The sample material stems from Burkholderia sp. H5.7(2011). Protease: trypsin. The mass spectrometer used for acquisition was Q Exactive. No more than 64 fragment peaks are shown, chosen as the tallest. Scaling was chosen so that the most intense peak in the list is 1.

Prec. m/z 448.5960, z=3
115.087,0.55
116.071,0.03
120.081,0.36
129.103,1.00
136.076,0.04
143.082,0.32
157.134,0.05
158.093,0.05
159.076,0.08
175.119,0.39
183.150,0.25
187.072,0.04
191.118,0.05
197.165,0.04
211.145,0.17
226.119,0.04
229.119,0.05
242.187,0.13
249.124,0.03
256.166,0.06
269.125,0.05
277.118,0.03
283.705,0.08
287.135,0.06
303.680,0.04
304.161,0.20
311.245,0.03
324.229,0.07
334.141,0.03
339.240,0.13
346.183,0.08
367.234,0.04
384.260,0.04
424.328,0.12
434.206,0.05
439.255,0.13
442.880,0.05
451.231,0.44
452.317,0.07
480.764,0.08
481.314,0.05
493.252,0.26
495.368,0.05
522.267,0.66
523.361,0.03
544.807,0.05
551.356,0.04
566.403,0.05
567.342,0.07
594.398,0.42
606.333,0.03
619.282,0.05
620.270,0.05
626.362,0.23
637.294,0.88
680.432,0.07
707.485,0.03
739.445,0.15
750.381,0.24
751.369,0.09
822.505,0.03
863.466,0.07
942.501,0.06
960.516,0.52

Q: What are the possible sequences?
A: AALKPILDAFER
Chance of being right: 99%
Close rivals: none

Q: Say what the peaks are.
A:
* 115.087 = a2
* 120.081 = immonium F
* 143.082 = b2
* 158.093 = y1-17
* 159.076 = int(DA-28)
* 175.119 = y1
* 183.150 = int(PI-28)
* 187.072 = int(DA)
* 211.145 = int(PI)
* 226.119 = y3^2
* 229.119 = int(LD)
* 242.187 = int(LK)
* 249.124 = int(FE-28)
* 256.166 = b3
* 277.118 = int(FE)
* 287.135 = y2-17
* 304.161 = y2
* 324.229 = int(PIL)
* 334.141 = int(DAF)
* 339.240 = int(LKP)
* 367.234 = b4-17
* 384.260 = b4
* 434.206 = y3-17
* 439.255 = int(PILD)
* 451.231 = y3
* 480.764 = y8^2
* 481.314 = b5
* 522.267 = y4
* 544.807 = y9^2
* 566.403 = a6
* 594.398 = b6
* 619.282 = y5-18
* 620.270 = y5-17
* 637.294 = y5
* 707.485 = b7
* 750.381 = y6
* 822.505 = b8
* 863.466 = y7
* 942.501 = y8-18
* 960.516 = y8

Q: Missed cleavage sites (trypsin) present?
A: No site was missed.